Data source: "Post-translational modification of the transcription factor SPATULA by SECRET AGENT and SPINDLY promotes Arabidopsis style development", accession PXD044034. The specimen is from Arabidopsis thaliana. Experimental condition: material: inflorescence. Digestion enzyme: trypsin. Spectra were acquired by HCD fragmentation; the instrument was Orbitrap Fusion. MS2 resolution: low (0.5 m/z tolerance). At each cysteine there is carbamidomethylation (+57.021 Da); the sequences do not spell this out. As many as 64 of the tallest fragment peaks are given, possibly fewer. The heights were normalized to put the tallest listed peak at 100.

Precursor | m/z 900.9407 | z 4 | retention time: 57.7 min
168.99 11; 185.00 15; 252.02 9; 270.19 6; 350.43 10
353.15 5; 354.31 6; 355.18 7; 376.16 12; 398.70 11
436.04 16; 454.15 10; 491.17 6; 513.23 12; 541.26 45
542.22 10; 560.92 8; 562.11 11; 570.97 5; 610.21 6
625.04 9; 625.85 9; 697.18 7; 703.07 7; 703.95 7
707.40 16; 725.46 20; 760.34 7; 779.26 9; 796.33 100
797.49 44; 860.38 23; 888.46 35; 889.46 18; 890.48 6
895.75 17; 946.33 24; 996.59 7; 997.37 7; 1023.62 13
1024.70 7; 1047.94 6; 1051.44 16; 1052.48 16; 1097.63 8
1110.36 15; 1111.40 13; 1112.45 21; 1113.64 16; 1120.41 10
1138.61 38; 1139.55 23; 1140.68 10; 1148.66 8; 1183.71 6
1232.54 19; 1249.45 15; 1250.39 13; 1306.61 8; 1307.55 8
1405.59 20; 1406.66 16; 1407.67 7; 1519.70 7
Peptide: RSSPLPSYYSPATTTTTASLIGVHGSGDPHADNSR, 0.99
Mods: none
Formula: C153H238N46O55
Calculated mass: 3599.7241 Da
Precursor mass error: +2.7 ppm
Intensity explained: 67%
Bond coverage: 17 of 34
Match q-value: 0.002
Precursor neutral mass: 3599.734 Da
Termini: one end was not made by the enzyme
Residues whose order the peaks leave open: R1-L5, P6-S7, T17-I21, G22-V23, G25-D28, P29-H30, N33-R35
Annotated peaks:
168.99 11 unassigned; 185.00 15 unassigned; 252.02 9 unassigned; 270.19 6 unassigned; 350.43 10 unassigned
353.15 5 unassigned; 354.31 6 unassigned; 355.18 7 unassigned; 376.16 12 y3; 398.70 11 y7²⁺
436.04 16 unassigned; 454.15 10 unassigned; 491.17 6 y4; 513.23 12 unassigned; 541.26 45 b5
542.22 10 b5 iso1; 560.92 8 unassigned; 562.11 11 y5; 570.97 5 unassigned; 610.21 6 unassigned
625.04 9 unassigned; 625.85 9 unassigned; 697.18 7 unassigned; 703.07 7 unassigned; 703.95 7 unassigned
707.40 16 b7-H2O; 725.46 20 b7; 760.34 7 unassigned; 779.26 9 y7-NH3; 796.33 100 y7
797.49 44 y7 iso1; 860.38 23 y17²⁺ or a8; 888.46 35 b8; 889.46 18 b8 iso1; 890.48 6 unassigned
895.75 17 unassigned; 946.33 24 y19²⁺; 996.59 7 y20²⁺; 997.37 7 unassigned; 1023.62 13 unassigned
1024.70 7 unassigned; 1047.94 6 unassigned; 1051.44 16 b9; 1052.48 16 unassigned; 1097.63 8 y22²⁺
1110.36 15 unassigned; 1111.40 13 unassigned; 1112.45 21 y11; 1113.64 16 y11 iso1; 1120.41 10 unassigned
1138.61 38 b10; 1139.55 23 b10 iso1; 1140.68 10 unassigned; 1148.66 8 unassigned; 1183.71 6 y24²⁺
1232.54 19 y25²⁺ or y12-NH3; 1249.45 15 y12; 1250.39 13 y12 iso1; 1306.61 8 b12; 1307.55 8 b12 iso1
1405.59 20 y14; 1406.66 16 y14 iso1; 1407.67 7 b13; 1519.70 7 unassigned